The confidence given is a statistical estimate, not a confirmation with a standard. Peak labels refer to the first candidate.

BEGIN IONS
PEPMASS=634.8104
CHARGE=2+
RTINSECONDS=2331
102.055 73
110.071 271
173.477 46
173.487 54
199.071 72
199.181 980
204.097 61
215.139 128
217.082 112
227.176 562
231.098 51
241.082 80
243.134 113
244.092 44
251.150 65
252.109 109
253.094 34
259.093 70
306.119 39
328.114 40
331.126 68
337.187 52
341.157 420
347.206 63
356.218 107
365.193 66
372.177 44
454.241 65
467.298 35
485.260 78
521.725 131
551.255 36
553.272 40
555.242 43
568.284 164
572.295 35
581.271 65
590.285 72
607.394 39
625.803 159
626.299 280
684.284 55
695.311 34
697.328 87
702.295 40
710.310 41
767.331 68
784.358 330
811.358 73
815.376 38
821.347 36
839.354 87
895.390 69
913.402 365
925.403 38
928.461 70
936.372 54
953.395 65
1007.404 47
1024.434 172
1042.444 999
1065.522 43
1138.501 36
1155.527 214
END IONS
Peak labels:
ion	m/z
y2 +NA	204.097
y3 +H	341.157
y4 +L	454.241
y5 +N	568.284
y6 +E	697.328
y7 +S	784.358
y8 +E	913.402
y9 +E	1042.444
y9^2	521.725
y10 +L	1155.527
b2 +IL	227.176
b3 +E	356.218
b4 +E	485.260
b5 +S	572.295
b7 +EN	815.376
b8 +L	928.461
b9 +H	1065.522
b10^2 +N	590.285
y5-NH3	551.255
y7-NH3	767.331
y8-H2O	895.390
y9-H2O	1024.434
y10-NH3	1138.501
a2	199.181
prec-H2O^2	625.803
prec-NH3^2	626.299
internal ES-H2O	199.071
internal LE-CO	215.139
internal ES	217.082
internal EE-CO	231.098
internal EE-H2O	241.082
internal LE	243.134
internal EN	244.092
internal LH	251.150
internal HN	252.109
internal EE	259.093
internal SEN	331.126
internal NLH	365.193
internal LEE	372.177
Imm-E	102.055
Imm-H	110.071
Plausible peptides:
  ILEESENLHNA - high
Matched intensity: 86% | Bond coverage: 10 of 10 | Precursor neutral mass: 1267.606 Da | Order taken from the database: none

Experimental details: Sample source (organism): Homo sapiens. Sample conditions: run type: fraction series; strain: SK-N-MC expressing HLA-A*02:01; material: cells; health: Ewing sarcoma; treatment: interferon gamma; dose: 100 IU/mL; time: 24 h; extract: HLA class I peptides (bb7.2 immunoprecipitation); fraction: 2. No protease step here; the peptides were measured undigested. How were the spectra acquired? On Orbitrap Fusion, using HCD.